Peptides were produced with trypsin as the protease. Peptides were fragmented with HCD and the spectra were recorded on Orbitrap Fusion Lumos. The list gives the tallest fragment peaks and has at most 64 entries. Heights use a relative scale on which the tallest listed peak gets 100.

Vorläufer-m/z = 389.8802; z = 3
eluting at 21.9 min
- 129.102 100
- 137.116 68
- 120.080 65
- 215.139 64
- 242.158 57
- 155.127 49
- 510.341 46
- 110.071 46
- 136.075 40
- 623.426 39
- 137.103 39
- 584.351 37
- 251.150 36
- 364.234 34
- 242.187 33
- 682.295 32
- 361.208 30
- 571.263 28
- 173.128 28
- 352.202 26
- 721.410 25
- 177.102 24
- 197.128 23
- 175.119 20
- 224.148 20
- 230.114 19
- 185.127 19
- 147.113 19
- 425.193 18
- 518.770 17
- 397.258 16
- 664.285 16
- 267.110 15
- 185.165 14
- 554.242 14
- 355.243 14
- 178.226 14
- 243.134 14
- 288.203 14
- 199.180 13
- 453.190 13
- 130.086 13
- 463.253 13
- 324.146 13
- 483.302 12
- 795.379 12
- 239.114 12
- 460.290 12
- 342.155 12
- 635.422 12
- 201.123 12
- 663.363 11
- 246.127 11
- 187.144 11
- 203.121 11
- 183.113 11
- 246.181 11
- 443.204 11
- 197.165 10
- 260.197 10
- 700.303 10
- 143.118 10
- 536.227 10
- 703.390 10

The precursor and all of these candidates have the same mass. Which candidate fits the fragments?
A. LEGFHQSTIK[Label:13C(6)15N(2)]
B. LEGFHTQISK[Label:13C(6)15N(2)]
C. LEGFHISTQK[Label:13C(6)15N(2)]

Answer: B

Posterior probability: 99%
Interpreted peaks: y1 = 155.127 | y2 = 242.158 | y3 = 355.243 | y4 = 483.302 | y5 = 584.351 | y6 = 721.410 | y6²⁺ = 361.208 | y8²⁺ = 463.253 | b2 = 243.134 | y1-H2O = 137.116 | y2-H2O = 224.148 | y6-H2O²⁺ = 352.202 | y9-H2O²⁺ = 518.770 | b7-H2O = 795.379 | a2 = 215.139 | int(GFH) = 342.155 | int(GFHT) = 443.204 | H immonium = 110.071 | F immonium = 120.080